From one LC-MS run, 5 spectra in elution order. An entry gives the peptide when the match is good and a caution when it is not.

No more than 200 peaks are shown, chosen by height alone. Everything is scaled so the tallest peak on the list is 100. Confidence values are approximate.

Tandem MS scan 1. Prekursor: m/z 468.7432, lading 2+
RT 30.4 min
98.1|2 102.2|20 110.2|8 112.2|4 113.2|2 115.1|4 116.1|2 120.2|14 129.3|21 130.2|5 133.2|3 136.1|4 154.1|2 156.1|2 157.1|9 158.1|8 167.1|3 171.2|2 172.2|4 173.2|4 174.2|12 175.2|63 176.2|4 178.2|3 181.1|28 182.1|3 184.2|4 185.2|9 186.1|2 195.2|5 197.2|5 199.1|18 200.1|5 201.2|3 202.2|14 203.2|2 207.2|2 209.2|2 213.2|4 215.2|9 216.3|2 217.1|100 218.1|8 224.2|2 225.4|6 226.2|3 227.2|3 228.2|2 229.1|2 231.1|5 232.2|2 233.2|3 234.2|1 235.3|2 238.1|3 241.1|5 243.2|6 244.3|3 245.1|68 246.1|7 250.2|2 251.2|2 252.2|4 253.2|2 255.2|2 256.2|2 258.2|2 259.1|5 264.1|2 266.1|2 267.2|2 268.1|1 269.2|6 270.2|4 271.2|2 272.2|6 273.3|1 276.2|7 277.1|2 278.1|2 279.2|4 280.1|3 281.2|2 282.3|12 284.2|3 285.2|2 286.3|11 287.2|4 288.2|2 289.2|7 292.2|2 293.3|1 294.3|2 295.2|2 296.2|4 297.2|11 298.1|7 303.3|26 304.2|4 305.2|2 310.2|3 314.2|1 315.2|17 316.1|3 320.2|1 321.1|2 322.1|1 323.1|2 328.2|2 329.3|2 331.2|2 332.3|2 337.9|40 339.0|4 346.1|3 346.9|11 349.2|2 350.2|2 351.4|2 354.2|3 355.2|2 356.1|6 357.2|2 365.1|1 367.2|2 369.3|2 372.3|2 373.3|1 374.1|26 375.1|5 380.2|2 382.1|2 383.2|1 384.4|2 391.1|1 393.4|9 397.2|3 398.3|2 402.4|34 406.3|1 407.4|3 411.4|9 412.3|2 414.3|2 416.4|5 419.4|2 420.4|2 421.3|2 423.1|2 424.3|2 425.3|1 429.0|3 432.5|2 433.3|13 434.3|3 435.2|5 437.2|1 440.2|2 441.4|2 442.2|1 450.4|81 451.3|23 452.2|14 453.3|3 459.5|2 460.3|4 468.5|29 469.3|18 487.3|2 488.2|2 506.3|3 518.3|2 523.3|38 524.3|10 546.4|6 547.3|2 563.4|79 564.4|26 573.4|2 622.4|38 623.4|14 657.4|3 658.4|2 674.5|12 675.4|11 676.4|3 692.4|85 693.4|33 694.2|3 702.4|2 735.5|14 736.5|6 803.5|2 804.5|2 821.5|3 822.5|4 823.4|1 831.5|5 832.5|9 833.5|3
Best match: DEELFKR
Posterior probability: 95%
Competing matches: none close
Identified fragments: y1 175.2; y2 303.3; y3 450.4; y4 563.4; y4^2 282.3; y5 692.4; y5^2 346.9; y6 821.5; y6^2 411.4; b2 245.1; b3 374.1; b4 487.3; y1-H2O 157.1; y2-NH3 286.3; y3-NH3 433.3; y4-NH3 546.4; y5-H2O 674.5; y6-H2O 803.5; b2-H2O 227.2; b3-H2O 356.1; a2 217.1; imm(F) 120.2; b3 M+1 375.1; y3-NH3 M+1 434.3; y3 M+1 451.3; y4-NH3 M+1 547.3; y4 M+1 564.4; y5 M+1 693.4

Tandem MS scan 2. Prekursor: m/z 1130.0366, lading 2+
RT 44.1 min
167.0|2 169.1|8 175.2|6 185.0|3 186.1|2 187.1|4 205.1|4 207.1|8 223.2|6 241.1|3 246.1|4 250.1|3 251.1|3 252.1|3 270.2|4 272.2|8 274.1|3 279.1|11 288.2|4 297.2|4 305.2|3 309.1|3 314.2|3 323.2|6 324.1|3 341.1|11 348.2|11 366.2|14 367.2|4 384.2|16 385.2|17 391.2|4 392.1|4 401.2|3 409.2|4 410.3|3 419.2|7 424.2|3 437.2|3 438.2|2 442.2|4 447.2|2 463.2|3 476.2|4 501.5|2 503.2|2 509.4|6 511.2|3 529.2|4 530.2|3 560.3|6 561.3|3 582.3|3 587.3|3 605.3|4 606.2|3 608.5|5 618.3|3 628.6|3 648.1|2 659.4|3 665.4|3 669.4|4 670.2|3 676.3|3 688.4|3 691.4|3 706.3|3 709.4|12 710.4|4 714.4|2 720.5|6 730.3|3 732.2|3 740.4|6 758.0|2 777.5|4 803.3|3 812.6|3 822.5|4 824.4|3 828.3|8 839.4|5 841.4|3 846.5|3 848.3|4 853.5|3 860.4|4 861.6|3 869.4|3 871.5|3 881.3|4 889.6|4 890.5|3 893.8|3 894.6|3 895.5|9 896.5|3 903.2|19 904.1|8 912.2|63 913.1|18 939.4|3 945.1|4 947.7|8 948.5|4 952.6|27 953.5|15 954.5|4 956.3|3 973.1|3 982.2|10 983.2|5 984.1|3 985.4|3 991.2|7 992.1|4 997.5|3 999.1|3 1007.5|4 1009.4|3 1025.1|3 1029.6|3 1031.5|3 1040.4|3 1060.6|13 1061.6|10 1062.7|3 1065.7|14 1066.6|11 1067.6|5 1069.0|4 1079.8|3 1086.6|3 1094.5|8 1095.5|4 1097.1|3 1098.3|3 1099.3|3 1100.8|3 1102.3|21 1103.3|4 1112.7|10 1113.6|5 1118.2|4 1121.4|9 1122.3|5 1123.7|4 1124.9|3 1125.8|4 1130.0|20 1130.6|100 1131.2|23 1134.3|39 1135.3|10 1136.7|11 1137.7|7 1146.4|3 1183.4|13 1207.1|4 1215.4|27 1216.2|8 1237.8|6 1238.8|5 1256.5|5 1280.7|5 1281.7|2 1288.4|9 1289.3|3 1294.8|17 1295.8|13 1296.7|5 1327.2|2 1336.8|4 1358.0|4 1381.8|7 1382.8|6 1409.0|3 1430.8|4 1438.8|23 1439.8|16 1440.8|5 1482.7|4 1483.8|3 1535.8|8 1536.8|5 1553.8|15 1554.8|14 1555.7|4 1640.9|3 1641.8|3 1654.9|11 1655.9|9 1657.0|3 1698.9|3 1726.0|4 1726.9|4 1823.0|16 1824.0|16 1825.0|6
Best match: no reliable match

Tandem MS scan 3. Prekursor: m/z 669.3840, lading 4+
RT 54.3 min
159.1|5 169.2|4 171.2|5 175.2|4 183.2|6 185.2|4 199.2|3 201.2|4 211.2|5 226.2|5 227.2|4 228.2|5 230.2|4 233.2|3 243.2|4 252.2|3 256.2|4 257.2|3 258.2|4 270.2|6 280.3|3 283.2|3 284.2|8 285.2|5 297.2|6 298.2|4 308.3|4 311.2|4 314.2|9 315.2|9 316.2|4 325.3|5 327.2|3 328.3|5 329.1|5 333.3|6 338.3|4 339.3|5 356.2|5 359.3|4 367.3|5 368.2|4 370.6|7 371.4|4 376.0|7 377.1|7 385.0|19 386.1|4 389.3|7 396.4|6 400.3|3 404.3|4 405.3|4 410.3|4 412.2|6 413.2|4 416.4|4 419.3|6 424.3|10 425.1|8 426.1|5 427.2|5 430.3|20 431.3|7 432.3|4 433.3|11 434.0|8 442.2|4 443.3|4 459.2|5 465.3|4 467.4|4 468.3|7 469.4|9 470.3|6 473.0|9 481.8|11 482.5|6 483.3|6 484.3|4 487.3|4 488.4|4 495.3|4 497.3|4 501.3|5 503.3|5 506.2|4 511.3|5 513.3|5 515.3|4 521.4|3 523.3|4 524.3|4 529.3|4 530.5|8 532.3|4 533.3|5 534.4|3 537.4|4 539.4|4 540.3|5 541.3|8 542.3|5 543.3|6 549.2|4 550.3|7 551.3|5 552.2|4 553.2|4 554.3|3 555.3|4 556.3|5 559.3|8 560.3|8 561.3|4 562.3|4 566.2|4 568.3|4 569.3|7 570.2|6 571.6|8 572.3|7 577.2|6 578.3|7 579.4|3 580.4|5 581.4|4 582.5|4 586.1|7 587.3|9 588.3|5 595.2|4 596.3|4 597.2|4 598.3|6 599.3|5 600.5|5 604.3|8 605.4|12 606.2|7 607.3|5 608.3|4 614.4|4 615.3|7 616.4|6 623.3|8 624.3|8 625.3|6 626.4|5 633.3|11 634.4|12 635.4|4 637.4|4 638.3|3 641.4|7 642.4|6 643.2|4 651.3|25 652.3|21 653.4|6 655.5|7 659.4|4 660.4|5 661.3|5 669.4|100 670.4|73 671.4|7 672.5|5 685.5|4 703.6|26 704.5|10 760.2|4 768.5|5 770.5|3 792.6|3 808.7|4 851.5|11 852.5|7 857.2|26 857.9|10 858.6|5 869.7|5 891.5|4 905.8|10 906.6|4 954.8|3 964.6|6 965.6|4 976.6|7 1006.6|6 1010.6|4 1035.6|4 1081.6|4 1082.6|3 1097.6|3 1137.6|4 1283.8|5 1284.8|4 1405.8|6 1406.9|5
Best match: LGSATKLPPPPPLPGAVASTHAALPWK
Posterior probability: 98%
Competing matches: none close
Identified fragments: y2 333.3; y4 543.3; y5 614.4; y6 685.5; y9 1010.6; y10 1081.6; y14^2 703.6; y14^3 469.4; y15^2 760.2; y16^2 808.7; y17^2 857.2; y18^2 905.8; y18^3 604.3; b2 171.2; b3 258.2; b8 768.5; b8^2 385.0; b9^2 433.3; b10^2 481.8; b11^2 530.5; y2-H2O 315.2; a3 230.2; y3 or b5 430.3; imm(W) 159.1; y10 M+1 1082.6

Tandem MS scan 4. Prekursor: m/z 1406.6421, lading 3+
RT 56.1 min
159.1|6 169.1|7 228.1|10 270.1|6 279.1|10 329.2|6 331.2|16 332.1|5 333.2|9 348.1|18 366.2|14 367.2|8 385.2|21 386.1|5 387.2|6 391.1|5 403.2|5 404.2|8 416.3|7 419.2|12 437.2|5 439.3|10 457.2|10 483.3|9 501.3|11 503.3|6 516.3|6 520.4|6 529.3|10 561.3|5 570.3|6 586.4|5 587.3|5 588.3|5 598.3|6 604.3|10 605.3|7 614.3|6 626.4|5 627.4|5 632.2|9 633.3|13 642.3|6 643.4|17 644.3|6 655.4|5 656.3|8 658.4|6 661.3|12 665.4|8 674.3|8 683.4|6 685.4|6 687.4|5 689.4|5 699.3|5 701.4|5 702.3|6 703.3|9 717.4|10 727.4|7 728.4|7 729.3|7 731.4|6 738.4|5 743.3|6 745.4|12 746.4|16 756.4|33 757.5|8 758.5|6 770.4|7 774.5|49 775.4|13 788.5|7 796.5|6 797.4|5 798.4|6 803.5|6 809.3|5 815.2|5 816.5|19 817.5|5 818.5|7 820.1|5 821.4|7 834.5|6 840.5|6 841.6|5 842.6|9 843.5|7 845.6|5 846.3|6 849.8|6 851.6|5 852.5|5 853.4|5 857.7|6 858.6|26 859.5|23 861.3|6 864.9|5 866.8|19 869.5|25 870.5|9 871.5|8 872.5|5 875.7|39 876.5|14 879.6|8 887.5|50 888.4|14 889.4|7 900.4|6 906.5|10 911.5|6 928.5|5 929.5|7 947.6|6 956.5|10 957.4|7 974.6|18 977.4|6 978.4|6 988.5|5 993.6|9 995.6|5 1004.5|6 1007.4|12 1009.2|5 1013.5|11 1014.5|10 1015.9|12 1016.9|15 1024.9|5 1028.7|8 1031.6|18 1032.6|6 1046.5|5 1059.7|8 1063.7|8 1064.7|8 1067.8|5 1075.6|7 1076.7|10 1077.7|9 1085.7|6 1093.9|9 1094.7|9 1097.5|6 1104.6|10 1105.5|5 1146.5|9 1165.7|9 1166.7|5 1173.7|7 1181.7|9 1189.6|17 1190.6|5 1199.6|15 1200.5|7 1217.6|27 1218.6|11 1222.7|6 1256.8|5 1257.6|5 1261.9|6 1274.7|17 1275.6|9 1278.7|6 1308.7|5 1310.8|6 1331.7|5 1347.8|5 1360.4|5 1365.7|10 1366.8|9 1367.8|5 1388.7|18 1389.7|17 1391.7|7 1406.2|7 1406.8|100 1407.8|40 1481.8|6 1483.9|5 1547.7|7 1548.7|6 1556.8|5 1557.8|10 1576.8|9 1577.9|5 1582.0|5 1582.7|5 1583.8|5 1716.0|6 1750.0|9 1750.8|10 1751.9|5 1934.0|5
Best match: unknown

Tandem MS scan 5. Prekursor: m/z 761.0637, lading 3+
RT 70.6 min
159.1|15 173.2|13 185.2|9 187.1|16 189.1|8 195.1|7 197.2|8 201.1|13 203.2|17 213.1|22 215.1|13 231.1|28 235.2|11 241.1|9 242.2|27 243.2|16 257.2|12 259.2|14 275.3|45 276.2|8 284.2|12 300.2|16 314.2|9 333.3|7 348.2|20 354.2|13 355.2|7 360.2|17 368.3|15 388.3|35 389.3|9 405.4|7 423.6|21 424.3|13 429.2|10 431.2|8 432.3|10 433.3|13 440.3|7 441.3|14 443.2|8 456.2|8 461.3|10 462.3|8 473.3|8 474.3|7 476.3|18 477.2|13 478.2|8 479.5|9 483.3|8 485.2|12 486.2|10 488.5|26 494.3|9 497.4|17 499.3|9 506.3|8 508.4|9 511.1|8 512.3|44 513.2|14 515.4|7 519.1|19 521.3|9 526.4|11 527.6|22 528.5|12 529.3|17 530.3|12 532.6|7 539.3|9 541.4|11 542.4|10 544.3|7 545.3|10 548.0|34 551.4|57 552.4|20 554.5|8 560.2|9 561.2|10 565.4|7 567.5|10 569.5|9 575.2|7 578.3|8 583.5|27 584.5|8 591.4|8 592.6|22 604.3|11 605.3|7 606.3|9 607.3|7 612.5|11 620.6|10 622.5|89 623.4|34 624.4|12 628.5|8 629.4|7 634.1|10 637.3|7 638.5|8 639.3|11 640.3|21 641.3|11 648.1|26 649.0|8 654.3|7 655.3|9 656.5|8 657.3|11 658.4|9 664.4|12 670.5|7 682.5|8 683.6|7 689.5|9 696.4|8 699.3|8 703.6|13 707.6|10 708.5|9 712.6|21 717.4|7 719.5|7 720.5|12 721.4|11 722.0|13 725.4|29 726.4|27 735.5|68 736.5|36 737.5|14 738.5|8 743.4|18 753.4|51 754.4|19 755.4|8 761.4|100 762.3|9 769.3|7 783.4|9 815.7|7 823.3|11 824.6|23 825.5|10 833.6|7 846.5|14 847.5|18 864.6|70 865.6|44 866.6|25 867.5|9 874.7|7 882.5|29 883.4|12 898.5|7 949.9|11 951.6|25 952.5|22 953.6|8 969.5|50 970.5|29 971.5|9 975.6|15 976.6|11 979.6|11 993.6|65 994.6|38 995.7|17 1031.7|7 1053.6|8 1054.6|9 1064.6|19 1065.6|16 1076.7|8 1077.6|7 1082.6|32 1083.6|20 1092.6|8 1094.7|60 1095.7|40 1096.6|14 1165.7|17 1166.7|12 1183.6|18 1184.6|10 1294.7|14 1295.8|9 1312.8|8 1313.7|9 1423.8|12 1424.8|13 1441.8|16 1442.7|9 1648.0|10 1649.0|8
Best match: no reliable match

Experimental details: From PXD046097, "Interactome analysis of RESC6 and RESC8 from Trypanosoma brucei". Sample origin: Trypanosoma brucei. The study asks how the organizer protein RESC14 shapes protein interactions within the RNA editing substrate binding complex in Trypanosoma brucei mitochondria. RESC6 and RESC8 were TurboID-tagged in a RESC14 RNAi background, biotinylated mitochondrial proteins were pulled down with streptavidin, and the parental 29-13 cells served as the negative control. Biotin labelling (100 µM, 20 min), mitochondrial isolation, streptavidin bead pulldown, SDS-aided on-bead precipitation and trypsin digestion; nano-LC on a 65 cm CSH C18 column, Orbitrap Fusion Lumos, DDA with HCD and ion trap MS2. Recorded for this sample: strain: procyclic form 29-13; material: mitochondrial extract; extract: streptavidin pulldown of biotinylated proteins; genotype: RESC6-TurboID, RESC14 RNAi. The sample was digested using trypsin. Spectra were recorded on Orbitrap Fusion Lumos using HCD fragmentation. Expect fragment mass errors of up to 0.5 m/z.